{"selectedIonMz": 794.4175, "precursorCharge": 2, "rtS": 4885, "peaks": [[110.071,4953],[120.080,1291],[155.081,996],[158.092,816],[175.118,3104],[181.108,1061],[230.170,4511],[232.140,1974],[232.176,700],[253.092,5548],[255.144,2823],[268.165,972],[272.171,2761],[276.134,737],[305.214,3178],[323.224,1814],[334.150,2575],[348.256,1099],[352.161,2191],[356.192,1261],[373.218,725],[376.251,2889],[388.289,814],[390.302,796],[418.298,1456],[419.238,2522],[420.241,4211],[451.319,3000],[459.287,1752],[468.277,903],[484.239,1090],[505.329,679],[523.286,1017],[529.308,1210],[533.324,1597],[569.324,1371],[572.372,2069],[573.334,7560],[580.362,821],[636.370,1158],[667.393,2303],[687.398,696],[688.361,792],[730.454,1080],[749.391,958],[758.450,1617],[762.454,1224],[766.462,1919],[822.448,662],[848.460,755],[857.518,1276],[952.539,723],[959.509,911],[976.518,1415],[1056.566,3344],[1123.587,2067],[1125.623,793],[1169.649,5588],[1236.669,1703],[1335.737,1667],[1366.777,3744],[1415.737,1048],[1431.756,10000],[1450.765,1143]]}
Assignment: HDVLFQVTQFPTR
Confidence in the match: 98%
Error: -0.0 ppm; Matched intensity: 25%; Bond coverage: 9 of 12; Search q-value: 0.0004; From protein: Chondroitin sulfate proteoglycan 4 (Cspg4, Q8VHY0); Position in protein: 1750-1762; Species: Mus musculus; Observed mass: 1586.820 Da; Residues the ladder does not order: T8-F10, P11-T12
Matched peaks: 110.071 imm H | 120.080 imm F | 158.092 y1-17 | 175.118 y1 | 253.092 b2 | 334.150 b3-18 | 352.161 b3 | 356.192 y3-17 | 373.218 y3 | 749.391 y6 | 848.460 y7 | 976.518 y8 | 1123.587 y9 | 1236.669 y10 | 1335.737 y11 | 1450.765 y12

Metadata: The origin of the sample is Mus musculus. Recorded for this sample: material: chondrocytes; extract: total protein (unenriched); fraction: 01. The digestion used trypsin. The data come from Orbitrap Fusion Lumos.